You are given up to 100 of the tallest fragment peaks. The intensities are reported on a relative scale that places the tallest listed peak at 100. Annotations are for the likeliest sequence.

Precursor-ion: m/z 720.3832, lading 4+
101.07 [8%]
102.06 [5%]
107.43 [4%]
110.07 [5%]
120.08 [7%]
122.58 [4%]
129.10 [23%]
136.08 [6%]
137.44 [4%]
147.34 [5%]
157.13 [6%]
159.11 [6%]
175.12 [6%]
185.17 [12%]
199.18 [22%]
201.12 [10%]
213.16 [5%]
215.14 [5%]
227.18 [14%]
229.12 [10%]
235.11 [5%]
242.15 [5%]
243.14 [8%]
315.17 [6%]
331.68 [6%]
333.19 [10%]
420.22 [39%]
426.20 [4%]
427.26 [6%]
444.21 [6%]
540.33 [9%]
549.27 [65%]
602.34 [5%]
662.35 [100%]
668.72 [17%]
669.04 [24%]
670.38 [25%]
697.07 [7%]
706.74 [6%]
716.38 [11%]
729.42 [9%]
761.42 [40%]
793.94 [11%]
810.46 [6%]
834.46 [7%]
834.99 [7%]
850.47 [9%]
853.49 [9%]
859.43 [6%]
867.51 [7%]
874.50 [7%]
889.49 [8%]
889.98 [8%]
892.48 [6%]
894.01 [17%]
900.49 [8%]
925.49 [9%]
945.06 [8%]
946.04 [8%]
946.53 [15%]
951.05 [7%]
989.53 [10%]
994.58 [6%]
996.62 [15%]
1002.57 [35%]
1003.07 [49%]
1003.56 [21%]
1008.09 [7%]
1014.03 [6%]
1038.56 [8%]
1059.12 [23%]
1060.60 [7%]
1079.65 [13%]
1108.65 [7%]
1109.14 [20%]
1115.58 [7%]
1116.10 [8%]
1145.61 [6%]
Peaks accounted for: 175.12 [y1], 874.50 [y7], 729.42 [y13++], 793.94 [y14++], 850.47 [y15++], 894.01 [y16++], 1115.58 [y20++], 101.07 [a2], 102.06 [Imm-E], 120.08 [Imm-F]
Suggested sequence: GAGQTSFSENLSLEEALKAAEKEILSR (probable, 90%)
Monoisotopic mass: 2877.4720 Da | Mass error: +11.0 ppm | Cleavages seen: 7 of 26 | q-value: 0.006 | Source protein: RNA polymerase sigma factor 54 interaction domain protein (DEACI_1113, A0A8S0X436) | Location: 516-542 | Species: Acididesulfobacillus acetoxydans | Measured neutral mass: 2877.504 Da
Likely interfering peptide: ILAEKDPAKLPWKELGVDIVIESTGR (4+, m/z 720.16): 227.18 [b2], 333.19 [y3], 427.26 [b4], 989.53 [y9], 1145.61 [y11]

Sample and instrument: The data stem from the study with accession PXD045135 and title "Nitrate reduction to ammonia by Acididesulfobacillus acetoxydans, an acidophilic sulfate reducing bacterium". Sample origin: Acididesulfobacillus acetoxydans. Conditions of this sample: strain: DSM 29876; material: cells; medium: anoxic basal medium with glycerol and yeast extract; time: mid-exponential phase; treatment: nitrate as electron acceptor (20 mM nitrate). The protein sample was treated with trypsin for digestion. Note that the data were acquired on Orbitrap Exploris 480 with HCD fragmentation.